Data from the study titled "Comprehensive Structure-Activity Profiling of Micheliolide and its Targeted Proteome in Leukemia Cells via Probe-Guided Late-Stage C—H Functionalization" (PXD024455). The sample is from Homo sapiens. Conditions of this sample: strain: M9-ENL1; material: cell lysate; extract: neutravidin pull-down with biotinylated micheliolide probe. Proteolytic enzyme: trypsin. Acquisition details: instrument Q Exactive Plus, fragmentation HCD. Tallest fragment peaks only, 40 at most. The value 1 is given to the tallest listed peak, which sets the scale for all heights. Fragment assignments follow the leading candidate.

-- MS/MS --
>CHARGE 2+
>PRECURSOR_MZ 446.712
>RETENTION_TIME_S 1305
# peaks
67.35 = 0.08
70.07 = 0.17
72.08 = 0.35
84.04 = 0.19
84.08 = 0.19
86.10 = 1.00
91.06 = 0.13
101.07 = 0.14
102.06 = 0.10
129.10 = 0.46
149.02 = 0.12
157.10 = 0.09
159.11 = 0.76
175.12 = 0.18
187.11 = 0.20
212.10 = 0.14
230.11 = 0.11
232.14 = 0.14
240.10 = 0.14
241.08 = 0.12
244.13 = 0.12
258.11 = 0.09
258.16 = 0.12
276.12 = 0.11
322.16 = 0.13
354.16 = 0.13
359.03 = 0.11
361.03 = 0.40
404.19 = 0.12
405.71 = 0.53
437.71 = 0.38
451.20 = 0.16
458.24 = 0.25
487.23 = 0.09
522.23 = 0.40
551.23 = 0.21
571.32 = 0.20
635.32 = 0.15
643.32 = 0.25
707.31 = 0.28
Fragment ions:
m/z 84.04: imm(E-H2O)
m/z 86.10: imm(L/I)
m/z 101.07: a(1)
m/z 102.06: imm(E)
m/z 175.12: y(1)
m/z 230.11: a(2)
m/z 240.10: b(2)-H2O
m/z 241.08: b(2)-NH3
m/z 258.11: b(2)
m/z 258.16: y(2)-CH4SO
m/z 322.16: y(2)
m/z 354.16: b(3)-NH3
m/z 437.71: precursor-H2O^2
m/z 451.20: y(3)
m/z 458.24: y(4)-CH4SO
m/z 522.23: y(4)
m/z 571.32: y(5)-CH4SO
m/z 635.32: y(5)
Putative peptide: QEIAEM[Oxidation]R - 99%
Mods: oxidation on M6
Elemental formula: C35H61N11O14S
Calculated mass: 891.4120 Da
Bonds covered: 5 of 6
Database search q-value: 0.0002
Precursor neutral mass: 891.409 Da
Order taken from the database: Q1-E2